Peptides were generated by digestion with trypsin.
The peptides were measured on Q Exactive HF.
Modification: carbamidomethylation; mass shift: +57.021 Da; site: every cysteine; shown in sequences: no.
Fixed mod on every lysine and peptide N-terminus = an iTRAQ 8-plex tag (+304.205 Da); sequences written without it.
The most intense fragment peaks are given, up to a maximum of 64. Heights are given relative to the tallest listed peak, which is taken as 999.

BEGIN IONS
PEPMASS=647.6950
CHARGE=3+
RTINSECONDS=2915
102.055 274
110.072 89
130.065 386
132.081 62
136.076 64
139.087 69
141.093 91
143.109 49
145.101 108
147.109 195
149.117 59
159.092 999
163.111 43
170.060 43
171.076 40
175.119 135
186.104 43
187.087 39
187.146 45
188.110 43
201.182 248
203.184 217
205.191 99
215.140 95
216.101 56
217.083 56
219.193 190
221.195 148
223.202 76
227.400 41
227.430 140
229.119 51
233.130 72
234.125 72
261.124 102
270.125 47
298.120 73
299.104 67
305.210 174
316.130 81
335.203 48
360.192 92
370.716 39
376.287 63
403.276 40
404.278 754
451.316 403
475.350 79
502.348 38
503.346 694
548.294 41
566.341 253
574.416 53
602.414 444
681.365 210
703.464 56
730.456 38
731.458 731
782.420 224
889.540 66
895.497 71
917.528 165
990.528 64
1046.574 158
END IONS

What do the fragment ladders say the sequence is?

Precursor at m/z 647.6950 and 3+, hence neutral mass 1940.063 Da.

Stepping through the y ions from the C-terminus, beginning from water plus a proton (19.018):
y1 451.316: +432.298 = K(+304.21)
y2 566.341: +115.025 = D
y3 681.365: +115.024 = D
y4 782.420: +101.055 = T
y5 895.497: +113.077 = L/I
From the last y ion to the whole peptide (MH+): 1045.57 = a gap of unknown composition

The b series goes from the N-terminus, and its starting value is a proton (1.007):
b1 404.278: +403.271 = V with the terminal +304.21
b2 503.346: +99.068 = V
b3 602.414: +99.068 = V
b4 731.458: +129.044 = E
b5 917.528: +186.070 = W
b6 1046.574: +129.046 = E

It matches VVVEWELTDDK, which is 1940.072 Da by calculation. The steps do not tell L from I, so the letters chosen there are not shown by the ladders.

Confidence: 99%
Matched peaks: [(451.316, "y1+"), (566.341, "y2+"), (681.365, "y3+"), (782.420, "y4+"), (895.497, "y5+"), (404.278, "b1+"), (503.346, "b2+"), (602.414, "b3+"), (731.458, "b4+"), (917.528, "b5+"), (1046.574, "b6+"), (376.287, "a1+"), (475.350, "a2+"), (574.416, "a3+"), (703.464, "a4+"), (889.540, "a5+"), (215.140, "int LT"), (102.055, "imm(E)"), (159.092, "imm(W)"), (305.210, "cleaved tag")]